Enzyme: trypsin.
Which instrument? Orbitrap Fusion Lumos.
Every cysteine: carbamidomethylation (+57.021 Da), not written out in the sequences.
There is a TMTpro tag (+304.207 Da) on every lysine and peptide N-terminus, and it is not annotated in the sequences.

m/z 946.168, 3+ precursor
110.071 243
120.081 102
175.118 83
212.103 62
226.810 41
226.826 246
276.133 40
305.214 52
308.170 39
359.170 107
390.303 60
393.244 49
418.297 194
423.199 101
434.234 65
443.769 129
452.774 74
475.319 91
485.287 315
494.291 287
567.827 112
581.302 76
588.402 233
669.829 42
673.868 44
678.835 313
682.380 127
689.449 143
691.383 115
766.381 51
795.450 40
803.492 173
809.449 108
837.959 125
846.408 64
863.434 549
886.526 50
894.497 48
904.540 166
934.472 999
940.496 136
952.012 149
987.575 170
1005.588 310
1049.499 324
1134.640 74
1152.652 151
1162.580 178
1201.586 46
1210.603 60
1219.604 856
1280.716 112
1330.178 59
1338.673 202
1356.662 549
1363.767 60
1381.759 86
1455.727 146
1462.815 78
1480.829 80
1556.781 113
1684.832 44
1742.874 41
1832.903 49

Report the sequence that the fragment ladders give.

The precursor's neutral mass is 2835.482 Da, given m/z 946.168 and charge 3+.

y series, read from the C-terminus, starting from water plus a proton (19.018):
y1 175.118: +156.100 = R
y(n) 434.234: +259.116 = a mass that would fit C(+57.02) + V, or M + Q
y(n) 581.302: +147.068 = F
y(n) 766.381: +185.079 = a mass that would fit A + N, or G + Q
y(n) 863.434: +97.053 = P
y(n) 934.472: +71.038 = A
y(n) 1049.499: +115.027 = D
y(n) 1162.580: +113.081 = L/I
y(n) 1219.604: +57.024 = G
y(n) 1356.662: +137.058 = H
y(n) 1455.727: +99.065 = V
y(n) 1556.781: +101.054 = T
y(n) 1684.832: +128.051 = Q
End of the y ladder to MH+: 1151.66 = an unread stretch

Reading the b ions from the N-terminus, with a proton (1.007) as the start:
b1 418.297: +417.290 = L/I with the terminal +304.21
b2 475.319: +57.022 = G
b3 588.402: +113.083 = L/I
b4 689.449: +101.047 = T
b5 803.492: +114.043 = N
b6 904.540: +101.048 = T
b7 1005.588: +101.048 = T
b8 1152.652: +147.064 = F
b9 1280.716: +128.064 = Q
b10 1381.759: +101.043 = T
b11 1480.829: +99.070 = V

These singly charged ions give only part of the sequence: LGLTNTTFQTVHGLDAP{185.079}F{259.116}R. Mass does not tell L from I, so L stands for either.

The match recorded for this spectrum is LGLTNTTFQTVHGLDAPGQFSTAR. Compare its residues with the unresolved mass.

GQ accounts for the 185.079 gap (calc. 185.080).
STA accounts for the 259.116 gap (calc. 259.117).
The whole peptide comes to 2835.484 Da, against 2835.482 measured.

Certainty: 99%
Peaks accounted for: y9 = 934.472, y12 = 1219.604, y8 = 863.434, y13 = 1356.662, y10 = 1049.499, y13(2+) = 678.835, b7 = 1005.588, Imm-H = 110.071, b3 = 588.402, b1 = 418.297, y11 = 1162.580, b5 = 803.492, b7-H2O = 987.575, b6 = 904.540, b8 = 1152.652, b15(2+) = 952.012, y14 = 1455.727, b4 = 689.449, precursor-NH3(3+) = 940.496, b13(2+) = 837.959, y15 = 1556.781, b9 = 1280.716, b12(2+) = 809.449, Imm-F = 120.081, int HGLD = 423.199, b2 = 475.319, b10 = 1381.759, y1 = 175.118, b11 = 1480.829, b11-H2O = 1462.815, y5 = 581.302, b8-H2O = 1134.640, y4 = 434.234, y8-NH3 = 846.408, a1 = 390.303, intact tag = 305.214, y7 = 766.381, b6-H2O = 886.526, b14(2+) = 894.497, y12-H2O = 1201.586, y16 = 1684.832, y13-H2O(2+) = 669.829, int FQ = 276.133, int HGL = 308.170